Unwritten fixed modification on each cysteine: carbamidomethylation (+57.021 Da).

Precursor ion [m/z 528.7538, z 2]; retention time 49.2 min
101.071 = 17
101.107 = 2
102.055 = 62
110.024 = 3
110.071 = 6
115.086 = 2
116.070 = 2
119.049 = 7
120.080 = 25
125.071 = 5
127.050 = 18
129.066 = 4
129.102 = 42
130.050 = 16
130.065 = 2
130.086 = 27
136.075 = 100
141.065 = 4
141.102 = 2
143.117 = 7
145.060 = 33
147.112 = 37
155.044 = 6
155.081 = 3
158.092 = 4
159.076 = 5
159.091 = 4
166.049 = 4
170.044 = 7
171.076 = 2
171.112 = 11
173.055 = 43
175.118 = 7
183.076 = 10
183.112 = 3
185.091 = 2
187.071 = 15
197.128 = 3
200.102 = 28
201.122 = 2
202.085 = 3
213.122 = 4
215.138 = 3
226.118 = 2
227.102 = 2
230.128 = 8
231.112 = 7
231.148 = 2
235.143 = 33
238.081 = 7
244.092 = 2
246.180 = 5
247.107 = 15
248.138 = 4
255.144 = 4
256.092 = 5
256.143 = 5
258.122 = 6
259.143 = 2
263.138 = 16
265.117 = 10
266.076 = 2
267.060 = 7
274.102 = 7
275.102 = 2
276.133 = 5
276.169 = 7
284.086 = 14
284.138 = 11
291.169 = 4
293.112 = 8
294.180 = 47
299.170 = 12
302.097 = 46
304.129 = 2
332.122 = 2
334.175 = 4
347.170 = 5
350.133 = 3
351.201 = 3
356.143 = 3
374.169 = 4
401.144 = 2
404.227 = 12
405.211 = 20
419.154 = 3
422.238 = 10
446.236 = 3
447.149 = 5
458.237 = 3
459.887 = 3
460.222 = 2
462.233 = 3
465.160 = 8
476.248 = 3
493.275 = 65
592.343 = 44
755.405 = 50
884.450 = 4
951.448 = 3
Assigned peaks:
m/z 101.071: imm. Q
m/z 101.107: imm. K
m/z 102.055: imm. E
m/z 120.080: imm. F
m/z 129.102: y1-H2O
m/z 130.086: y1-NH3
m/z 136.075: imm. Y
m/z 143.117: int. VA-CO
m/z 145.060: a2
m/z 147.112: y1
m/z 155.044: b2-H2O
m/z 159.076: int. GE-CO
m/z 171.112: int. VA
m/z 173.055: b2
m/z 187.071: int. GE
m/z 200.102: int. AQ
m/z 235.143: int. YV-CO
m/z 248.138: int. QF-CO
m/z 263.138: int. YV
m/z 265.117: int. EY-CO
m/z 274.102: a3
m/z 275.102: int. EY-H2O
m/z 276.133: int. QF
m/z 276.169: y2-H2O
m/z 284.086: b3-H2O
m/z 293.112: int. EY
m/z 294.180: y2
m/z 299.170: int. VAQ
m/z 302.097: b3
m/z 332.122: int. GEY-H2O
m/z 334.175: int. YVA
m/z 347.170: int. AQF
m/z 350.133: int. GEY
m/z 404.227: y3-H2O
m/z 405.211: y3-NH3
m/z 422.238: y3
m/z 446.236: int. VAQF
m/z 447.149: b4-H2O
m/z 462.233: y8-H2O++
m/z 465.160: b4
m/z 476.248: y4-NH3
m/z 493.275: y4
m/z 592.343: y5
m/z 755.405: y6
m/z 884.450: y7
Suggested sequence: DGEYVAQFK
Conf.: very strong
Modified residues: none
Elemental formula: C48H69N11O16
Calculated mass: 1055.4924 Da
Precursor mass error: +0.6 ppm
Bonds covered: 7 of 8
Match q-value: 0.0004

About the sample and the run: In terms of species, the sample is from Brugia malayi. The study maps N-linked glycosylation sites across the proteome of the filarial parasite Brugia malayi at three host stages: adult female worms, adult male worms and microfilariae. Tryptic peptides were deglycosylated with PNGase F in 18O water, either without enrichment (total) or after Fbs1-GYR enrichment of N-glycopeptides. Each stage sample was a pooled lysate analysed in technical triplicate. Sample conditions: material: microfilariae; time: microfilariae; treatment: PNGase F deglycosylation in 18O water; extract: total tryptic peptides (no enrichment). The peptides result from digestion with trypsin. Mass spectrometer Q Exactive, fragmentation HCD.